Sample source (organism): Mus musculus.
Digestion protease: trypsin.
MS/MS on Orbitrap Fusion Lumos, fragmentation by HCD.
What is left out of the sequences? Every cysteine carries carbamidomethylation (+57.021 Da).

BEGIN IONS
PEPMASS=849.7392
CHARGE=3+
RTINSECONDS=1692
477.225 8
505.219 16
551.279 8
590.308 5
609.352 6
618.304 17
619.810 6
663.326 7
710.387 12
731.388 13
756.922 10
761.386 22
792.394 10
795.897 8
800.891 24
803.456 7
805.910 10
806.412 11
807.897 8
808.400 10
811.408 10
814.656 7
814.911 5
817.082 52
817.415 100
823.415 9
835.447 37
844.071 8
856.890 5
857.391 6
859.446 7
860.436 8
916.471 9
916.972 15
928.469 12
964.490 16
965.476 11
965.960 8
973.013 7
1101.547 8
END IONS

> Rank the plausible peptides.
{"(-17.03)-QQQHLLQS(+79.97)PVSHHEPESPHLR": "99%"}

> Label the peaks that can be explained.
* 477.225 = a4
* 505.219 = b4
* 551.279 = y9++
* 590.308 = a5
* 609.352 = y5
* 618.304 = b5
* 619.810 = y10++
* 663.326 = y11++
* 731.388 = b6
* 761.386 = y13++
* 795.897 = y14-H3PO4++
* 807.897 = b14-H3PO4++
* 808.400 = b14-H3PO4++ isotope
* 817.082 = p-H3PO4+++
* 817.415 = p-H3PO4+++ isotope
* 835.447 = y7
* 844.071 = p-NH3+++
* 856.890 = b14++
* 857.391 = b14++ isotope
* 859.446 = b7
* 916.471 = y16-H3PO4++
* 916.972 = y16-H3PO4++ isotope
* 928.469 = b8-H3PO4
* 964.490 = y8
* 973.013 = y17-H3PO4++
* 1101.547 = y9

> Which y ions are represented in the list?
y5, y7, y8, y9, y10, y11 and y13.

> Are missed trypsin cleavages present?
The peptide contains none.

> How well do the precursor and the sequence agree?
m/z (calc) = 849.7345; error = +5.6 ppm.